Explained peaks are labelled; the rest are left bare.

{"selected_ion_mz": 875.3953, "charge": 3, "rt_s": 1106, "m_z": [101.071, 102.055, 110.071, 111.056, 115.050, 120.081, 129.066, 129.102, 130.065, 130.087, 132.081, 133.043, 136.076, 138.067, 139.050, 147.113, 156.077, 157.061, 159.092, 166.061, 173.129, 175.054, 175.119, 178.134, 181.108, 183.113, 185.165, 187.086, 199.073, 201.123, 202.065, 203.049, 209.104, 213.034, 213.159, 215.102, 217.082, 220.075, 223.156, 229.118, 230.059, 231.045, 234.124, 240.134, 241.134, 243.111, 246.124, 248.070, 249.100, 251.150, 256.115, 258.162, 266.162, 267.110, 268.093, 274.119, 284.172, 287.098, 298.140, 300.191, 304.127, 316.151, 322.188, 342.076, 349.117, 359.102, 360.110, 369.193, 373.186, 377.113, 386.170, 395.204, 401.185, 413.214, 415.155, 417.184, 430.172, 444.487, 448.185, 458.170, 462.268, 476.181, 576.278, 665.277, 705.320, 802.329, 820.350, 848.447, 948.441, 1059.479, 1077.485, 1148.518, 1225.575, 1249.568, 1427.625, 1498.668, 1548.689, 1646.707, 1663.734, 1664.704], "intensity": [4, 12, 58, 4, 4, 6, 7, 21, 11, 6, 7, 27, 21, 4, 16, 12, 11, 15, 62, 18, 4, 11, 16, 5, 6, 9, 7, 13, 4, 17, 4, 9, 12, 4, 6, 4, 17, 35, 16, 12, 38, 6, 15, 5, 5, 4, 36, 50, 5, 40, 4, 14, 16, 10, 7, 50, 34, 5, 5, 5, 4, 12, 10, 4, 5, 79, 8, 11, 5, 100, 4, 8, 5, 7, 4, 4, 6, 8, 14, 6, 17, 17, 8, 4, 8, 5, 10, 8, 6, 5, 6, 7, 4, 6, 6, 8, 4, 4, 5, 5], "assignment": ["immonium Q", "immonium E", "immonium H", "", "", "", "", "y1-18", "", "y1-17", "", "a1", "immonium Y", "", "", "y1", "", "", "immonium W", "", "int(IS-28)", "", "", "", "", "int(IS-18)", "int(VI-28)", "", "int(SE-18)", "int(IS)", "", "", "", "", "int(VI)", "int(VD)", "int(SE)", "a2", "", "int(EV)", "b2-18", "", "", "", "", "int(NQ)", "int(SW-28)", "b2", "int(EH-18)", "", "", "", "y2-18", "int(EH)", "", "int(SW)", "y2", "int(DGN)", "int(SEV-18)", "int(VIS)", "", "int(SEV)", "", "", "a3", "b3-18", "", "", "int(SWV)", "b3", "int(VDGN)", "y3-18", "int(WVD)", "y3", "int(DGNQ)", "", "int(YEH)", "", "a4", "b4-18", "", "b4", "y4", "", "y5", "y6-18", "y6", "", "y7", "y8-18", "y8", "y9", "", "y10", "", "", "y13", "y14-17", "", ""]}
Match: C[Carbamidomethyl]SEVISWVDGNQTAEKDEYEHK
Match confidence: 0.99
Modified residues: carbamidomethylation on C1; Formula: C111H166N30O42S; Calculated mass: 2623.1497 Da; Explained intensity: 70%; Bonds covered: 14 of 21; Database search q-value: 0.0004; Neutral mass: 2623.164 Da; Order not shown by the fragments: C1-S2, I5-D9, G10-Q12

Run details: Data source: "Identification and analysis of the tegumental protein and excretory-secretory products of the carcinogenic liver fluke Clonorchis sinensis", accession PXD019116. Species listed for the study: Rattus norvegicus and Clonorchis sinensis. Proteins in urea lysis buffer were acetone precipitated, reduced, alkylated and trypsin digested, then desalted on Strata X SPE. NanoLC (EASY-nLC 1000, C18) coupled to an LTQ Orbitrap Elite, data-dependent top-20 HCD. Sample details: time: adult stage. Digestion enzyme: trypsin. Data were collected on LTQ Orbitrap Elite.